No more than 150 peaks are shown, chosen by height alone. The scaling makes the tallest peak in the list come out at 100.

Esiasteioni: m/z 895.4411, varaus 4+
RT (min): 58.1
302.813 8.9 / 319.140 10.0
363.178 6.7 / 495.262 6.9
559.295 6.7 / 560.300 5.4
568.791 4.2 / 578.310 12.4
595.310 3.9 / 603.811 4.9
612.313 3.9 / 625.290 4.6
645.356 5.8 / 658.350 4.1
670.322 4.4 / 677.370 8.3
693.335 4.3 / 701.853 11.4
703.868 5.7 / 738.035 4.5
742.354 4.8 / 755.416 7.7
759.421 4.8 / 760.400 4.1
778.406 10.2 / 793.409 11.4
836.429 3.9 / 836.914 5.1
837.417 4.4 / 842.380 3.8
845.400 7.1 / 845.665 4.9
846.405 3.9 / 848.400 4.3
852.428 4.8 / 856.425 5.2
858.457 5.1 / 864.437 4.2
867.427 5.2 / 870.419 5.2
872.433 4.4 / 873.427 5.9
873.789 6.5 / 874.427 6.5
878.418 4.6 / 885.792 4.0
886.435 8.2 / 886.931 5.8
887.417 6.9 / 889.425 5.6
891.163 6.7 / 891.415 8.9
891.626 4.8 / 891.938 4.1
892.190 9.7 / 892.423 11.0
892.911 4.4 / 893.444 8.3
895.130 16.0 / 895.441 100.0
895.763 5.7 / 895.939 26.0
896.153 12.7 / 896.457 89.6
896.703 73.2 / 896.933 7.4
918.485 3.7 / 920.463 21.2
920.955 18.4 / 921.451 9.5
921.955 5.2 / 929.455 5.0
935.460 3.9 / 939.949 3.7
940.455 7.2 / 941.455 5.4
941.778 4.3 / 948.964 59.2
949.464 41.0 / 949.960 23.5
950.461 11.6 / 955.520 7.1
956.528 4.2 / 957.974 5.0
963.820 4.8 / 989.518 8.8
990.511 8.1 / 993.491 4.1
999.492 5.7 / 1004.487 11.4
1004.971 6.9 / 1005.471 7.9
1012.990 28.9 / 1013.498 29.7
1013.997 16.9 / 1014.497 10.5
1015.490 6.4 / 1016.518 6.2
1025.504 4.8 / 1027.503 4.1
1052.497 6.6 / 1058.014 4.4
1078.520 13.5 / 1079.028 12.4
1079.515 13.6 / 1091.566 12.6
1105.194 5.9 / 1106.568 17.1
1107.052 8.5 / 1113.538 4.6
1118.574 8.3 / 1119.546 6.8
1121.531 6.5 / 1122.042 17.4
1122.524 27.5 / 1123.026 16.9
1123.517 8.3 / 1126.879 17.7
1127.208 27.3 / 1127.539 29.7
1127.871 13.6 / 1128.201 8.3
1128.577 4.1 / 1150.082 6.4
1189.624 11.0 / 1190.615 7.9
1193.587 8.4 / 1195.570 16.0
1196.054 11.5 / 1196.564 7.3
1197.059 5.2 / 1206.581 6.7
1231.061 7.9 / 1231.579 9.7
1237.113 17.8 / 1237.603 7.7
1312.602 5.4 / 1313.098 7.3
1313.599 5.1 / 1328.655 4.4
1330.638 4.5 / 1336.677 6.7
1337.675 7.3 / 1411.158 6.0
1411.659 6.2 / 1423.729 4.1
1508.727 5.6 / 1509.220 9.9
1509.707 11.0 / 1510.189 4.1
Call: TVPGAHPVPVYAFSMQGPTYREEASQTVGSMKR, probability 90%
Mods: none
Chemical formula: C157H244N44O48S2
Monoisotopic mass: 3577.7446 Da
Share of listed intensity explained: 43%
Bonds covered: 16 of 32
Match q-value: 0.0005
Protein match: Protein PML (Pml, Q60953)
Organism: Mus musculus
Measured neutral mass: 3577.735 Da
Matched peaks:
895.441,prec⁴⁺
948.964,y17²⁺
949.464,y17²⁺ isotope
1127.539,y31³⁺ 2nd isotope
1013.498,y18²⁺ isotope
1012.990,y18²⁺
1127.208,y31³⁺ isotope
949.960,y17²⁺ 2nd isotope
920.463,y16²⁺
1126.879,y31³⁺
1122.042,y20²⁺
1013.997,y18²⁺ 2nd isotope
1195.570,y21²⁺
1127.871,y31³⁺ 3rd isotope
1078.520,y19²⁺
578.310,y5
1079.028,y19²⁺ isotope
950.461,y17²⁺ 3rd isotope
1004.487,y18-NH3²⁺
1189.624,b12
1014.497,y18²⁺ 3rd isotope
778.406,y7
1509.220,y27²⁺ isotope
1193.587,y11
1118.574,b11
677.370,y6
1231.061,y22²⁺
1313.098,y23²⁺ isotope
1337.675,b13 isotope
940.455,y17-NH3²⁺
955.520,b10
363.178,int PGAH
559.295,int PGAHPV
1336.677,b13
1508.727,y27²⁺
1312.602,y23²⁺
870.419,b17²⁺
1313.599,y23²⁺ 2nd isotope
759.421,b8
1113.538,y20-NH3²⁺
1328.655,b25-NH3²⁺
956.528,b10 isotope
1423.729,b14
993.491,y9
760.400,y7-H2O
595.310,b12²⁺
939.949,y17-H2O²⁺

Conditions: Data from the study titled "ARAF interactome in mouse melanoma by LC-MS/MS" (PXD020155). The analysed material came from Mus musculus. The sample: strain: NRAS-mutated mouse melanoma cells; material: cultured melanoma cells; medium: HAM F-12 with 10% fetal bovine serum; extract: anti-ARAF immunoprecipitation, on-bead tryptic digest. Digest: trypsin. Mass spectrometer: Q Exactive HF-X. Fragmentation method: HCD.